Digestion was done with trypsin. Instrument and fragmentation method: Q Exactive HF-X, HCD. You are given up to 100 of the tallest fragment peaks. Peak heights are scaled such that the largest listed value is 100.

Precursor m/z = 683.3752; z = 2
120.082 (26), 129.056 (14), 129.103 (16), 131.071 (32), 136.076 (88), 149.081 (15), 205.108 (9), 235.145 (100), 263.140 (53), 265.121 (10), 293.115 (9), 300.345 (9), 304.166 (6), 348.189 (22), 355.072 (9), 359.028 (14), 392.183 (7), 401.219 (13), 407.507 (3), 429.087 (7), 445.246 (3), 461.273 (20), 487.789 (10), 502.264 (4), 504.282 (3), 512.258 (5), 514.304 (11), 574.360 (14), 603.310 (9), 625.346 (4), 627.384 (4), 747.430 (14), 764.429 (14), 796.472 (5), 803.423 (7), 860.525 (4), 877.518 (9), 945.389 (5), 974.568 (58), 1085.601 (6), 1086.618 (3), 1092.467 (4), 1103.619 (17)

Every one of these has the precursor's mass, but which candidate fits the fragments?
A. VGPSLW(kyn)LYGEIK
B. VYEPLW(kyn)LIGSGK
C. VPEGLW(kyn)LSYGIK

Option B, VYEPLW(kyn)LIGSGK.

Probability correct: 90%
Annotation: 348.189 = y4 | 461.273 = y5 | 574.360 = y6 | 764.429 = y7 | 877.518 = y8 | 974.568 = y9 | 487.789 = y9++ | 1103.619 = y10 | 263.140 = b2 | 392.183 = b3 | 129.103 = y1-H2O | 1085.601 = y10-H2O | 235.145 = a2 | 265.121 = YE-CO internal | 293.115 = YE internal | 304.166 = LW(kyn) internal | 401.219 = PLW(kyn) internal | 514.304 = PLW(kyn)L internal | 136.076 = immonium Y